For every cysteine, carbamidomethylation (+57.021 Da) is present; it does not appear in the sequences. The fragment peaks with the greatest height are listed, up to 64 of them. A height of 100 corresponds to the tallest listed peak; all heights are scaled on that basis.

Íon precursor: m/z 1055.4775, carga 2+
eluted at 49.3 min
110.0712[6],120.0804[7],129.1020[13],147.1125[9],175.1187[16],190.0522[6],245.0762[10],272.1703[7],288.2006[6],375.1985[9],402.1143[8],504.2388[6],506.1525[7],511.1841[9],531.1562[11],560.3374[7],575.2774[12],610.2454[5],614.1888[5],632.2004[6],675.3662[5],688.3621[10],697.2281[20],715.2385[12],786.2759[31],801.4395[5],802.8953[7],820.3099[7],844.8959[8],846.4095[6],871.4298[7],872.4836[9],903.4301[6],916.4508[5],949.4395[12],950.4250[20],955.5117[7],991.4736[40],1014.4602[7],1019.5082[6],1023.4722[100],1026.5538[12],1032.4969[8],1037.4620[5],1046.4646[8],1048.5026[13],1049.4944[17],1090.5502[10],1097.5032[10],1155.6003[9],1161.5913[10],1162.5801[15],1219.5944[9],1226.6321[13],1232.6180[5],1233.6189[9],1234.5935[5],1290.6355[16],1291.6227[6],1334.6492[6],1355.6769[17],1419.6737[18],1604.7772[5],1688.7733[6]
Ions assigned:
175.1187 → y_1+
190.0522 → b_1+
375.1985 → y_3+
504.2388 → y_4+
506.1525 → b_4+
575.2774 → y_5+
688.3621 → y_6+
801.4395 → y_7+
802.8953 → y_15++
820.3099 → b_7+
846.4095 → y_16++
871.4298 → y_17-CH4SO++
872.4836 → y_8+
903.4301 → y_17++
955.5117 → y_9-CH4SO+
1019.5082 → y_9+
1023.4722 → precursor-CH4SO++
1026.5538 → y_10-CH4SO+
1046.4646 → precursor-H2O++
1090.5502 → y_10+
1155.6003 → y_11-CH4SO+
1219.5944 → y_11+
1226.6321 → y_12-CH4SO+
1290.6355 → y_12+
1355.6769 → y_13-CH4SO+
1419.6737 → y_13+
1604.7772 → y_15+
Putative peptide: (ac)-M(ox)DNSGKEAEAM(ox)ALLAEAER
Reliability: confident
Mods: acetylation on the N-terminus, oxidation on M1 and oxidation on M11; Theoretical neutral mass: 2108.9354 Da; Backbone bonds with an ion: 16 of 18; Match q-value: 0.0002; Taxon: Homo sapiens; Observed mass: 2108.940 Da; Residues the ladder does not order: G5-K6, A17-E18

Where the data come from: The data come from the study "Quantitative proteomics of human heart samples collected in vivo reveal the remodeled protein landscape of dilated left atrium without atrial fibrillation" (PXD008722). Sample source (organism): Homo sapiens. Sample conditions: material: right atrium biopsy; clinical group: mitral valve regurgitation; fraction: 12. For digestion, trypsin was used. The spectra come from Q Exactive, and fragmentation was by HCD.